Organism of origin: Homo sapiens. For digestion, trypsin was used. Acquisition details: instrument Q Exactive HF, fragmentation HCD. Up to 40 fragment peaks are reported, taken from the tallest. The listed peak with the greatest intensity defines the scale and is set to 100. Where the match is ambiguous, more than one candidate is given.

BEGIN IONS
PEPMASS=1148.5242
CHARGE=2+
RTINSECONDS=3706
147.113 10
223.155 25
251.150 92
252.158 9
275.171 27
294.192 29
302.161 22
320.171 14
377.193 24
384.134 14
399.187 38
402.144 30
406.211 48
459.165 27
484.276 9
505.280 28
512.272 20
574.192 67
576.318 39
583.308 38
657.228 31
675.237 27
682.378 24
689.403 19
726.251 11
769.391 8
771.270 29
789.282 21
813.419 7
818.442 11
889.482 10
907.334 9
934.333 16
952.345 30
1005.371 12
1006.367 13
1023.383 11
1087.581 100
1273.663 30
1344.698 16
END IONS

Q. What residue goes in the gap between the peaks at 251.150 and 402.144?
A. The distance between the peaks is 150.994, which fits the residue mass of cysteine (C) with trioxidation, 150.994.

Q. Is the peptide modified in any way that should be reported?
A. Yes. Present: trioxidation on C3.

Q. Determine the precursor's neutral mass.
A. A neutral mass of 2295.034 Da follows from (m/z − 1.00728) × 2.

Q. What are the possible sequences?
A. HLC[+47.9847]GDTNYAWPTAEIAVMGAK
Assignment confidence: high, 90%

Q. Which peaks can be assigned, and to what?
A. y1 (147.113); a2 (223.155); b2 (251.150); y3 (275.171); b3-H2O (384.134); internal PTAE (399.187); b3 (402.144); y4 (406.211); b4 (459.165); y5 (505.280); internal PTAEI (512.272); b5 (574.192); y6 (576.318); internal PTAEIA (583.308); b6-H2O (657.228); b6 (675.237); y7 (689.403); b7-H2O (771.270); b7 (789.282); y8 (818.442); y9 (889.482); b8-H2O (934.333); b8 (952.345); b9-H2O (1005.371); b9-H2O M+1 (1006.367); b9 (1023.383); y11 (1087.581); y12 (1273.663); y13 (1344.698)

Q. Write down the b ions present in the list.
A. b2, b3, b4, b5, b6, b7, b8 and b9.

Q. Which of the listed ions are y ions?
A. y1, y3, y4, y5, y6, y7, y8, y9, y11, y12 and y13.

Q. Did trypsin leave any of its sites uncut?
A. Zero missed sites.

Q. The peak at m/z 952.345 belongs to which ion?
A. m/z 952.345 corresponds to b8, i.e. the first 8 residues (HLCGDTNY), charge 1+.